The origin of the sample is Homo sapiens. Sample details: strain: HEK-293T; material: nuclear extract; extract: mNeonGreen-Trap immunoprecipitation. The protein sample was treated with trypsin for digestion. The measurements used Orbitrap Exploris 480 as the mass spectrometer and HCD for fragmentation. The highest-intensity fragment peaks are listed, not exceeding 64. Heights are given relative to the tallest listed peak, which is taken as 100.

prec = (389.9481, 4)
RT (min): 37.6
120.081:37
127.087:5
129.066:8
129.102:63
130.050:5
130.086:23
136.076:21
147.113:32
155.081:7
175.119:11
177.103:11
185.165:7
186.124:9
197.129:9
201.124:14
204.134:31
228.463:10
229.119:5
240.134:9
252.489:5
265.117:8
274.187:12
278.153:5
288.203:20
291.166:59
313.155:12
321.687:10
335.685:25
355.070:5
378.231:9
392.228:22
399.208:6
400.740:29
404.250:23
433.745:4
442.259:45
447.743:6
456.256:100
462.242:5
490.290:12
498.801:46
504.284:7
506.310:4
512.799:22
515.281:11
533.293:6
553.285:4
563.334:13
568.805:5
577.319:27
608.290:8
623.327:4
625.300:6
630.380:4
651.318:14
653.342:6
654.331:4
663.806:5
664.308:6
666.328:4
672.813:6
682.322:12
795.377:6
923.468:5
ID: IVEYEKEMEKMK, 90%
Monoisotopic mass: 1555.7626 Da
Mass error: +0.4 ppm
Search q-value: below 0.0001
From protein: ATP synthase peripheral stalk subunit d, mitochondrial (ATP5PD, O75947)
Measured neutral mass: 1555.763 Da
Fragment ions: 147.11 (y1); 278.15 (y2); 666.33 (y5); 795.38 (y6); 923.47 (y7); 462.24 (y7++); 608.29 (y9++); 672.81 (y10++); 129.10 (y1-H2O); 130.09 (y1-NH3); 663.81 (y10-H2O++); 185.17 (a2); 136.08 (Imm-Y); 664.31 (y10-H2O++ isotope)